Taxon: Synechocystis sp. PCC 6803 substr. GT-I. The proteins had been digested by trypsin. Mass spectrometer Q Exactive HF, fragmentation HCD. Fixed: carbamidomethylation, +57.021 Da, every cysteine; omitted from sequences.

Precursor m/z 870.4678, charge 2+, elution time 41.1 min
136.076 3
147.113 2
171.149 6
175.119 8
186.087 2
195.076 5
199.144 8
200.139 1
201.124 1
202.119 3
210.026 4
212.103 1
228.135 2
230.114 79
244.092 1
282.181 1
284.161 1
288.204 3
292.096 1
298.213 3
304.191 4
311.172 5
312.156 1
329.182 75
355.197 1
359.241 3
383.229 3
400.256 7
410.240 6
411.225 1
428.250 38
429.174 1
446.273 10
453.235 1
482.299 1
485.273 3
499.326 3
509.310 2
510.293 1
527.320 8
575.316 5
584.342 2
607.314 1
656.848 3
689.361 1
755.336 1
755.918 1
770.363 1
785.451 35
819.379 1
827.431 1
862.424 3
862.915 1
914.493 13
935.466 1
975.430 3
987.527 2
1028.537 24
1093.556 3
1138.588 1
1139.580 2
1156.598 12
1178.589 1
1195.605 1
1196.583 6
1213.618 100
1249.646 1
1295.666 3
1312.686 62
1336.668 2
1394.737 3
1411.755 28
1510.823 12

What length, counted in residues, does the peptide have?
Peptide length = 16 residues.

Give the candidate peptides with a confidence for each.
TQVVVGQNEPIESALR, probability 0.99

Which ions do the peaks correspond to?
171.149: int(VV-CO), 175.119: y1, 186.087: int(GQ), 199.144: int(VV), 200.139: int(QV-CO), 202.119: a2, 212.103: b2-H2O, 228.135: int(QV), 230.114: b2, 244.092: int(NE), 288.204: y2, 298.213: int(VVV), 311.172: b3-H2O, 312.156: b3-NH3, 329.182: b3, 359.241: y3, 400.256: a4, 410.240: b4-H2O, 411.225: b4-NH3, 428.250: b4, 429.174: int(GQNE), 446.273: y4, 499.326: a5, 509.310: b5-H2O, 510.293: b5-NH3, 527.320: b5, 575.316: y5, 584.342: b6, 607.314: y11++, 656.848: y12++, 755.918: y14++, 785.451: y7, 914.493: y8, 1028.537: y9, 1138.588: y10-H2O, 1139.580: y10-NH3, 1156.598: y10, 1195.605: y11-H2O, 1196.583: y11-NH3, 1213.618: y11, 1295.666: y12-NH3, 1312.686: y12, 1394.737: y13-NH3, 1411.755: y13, 1510.823: y14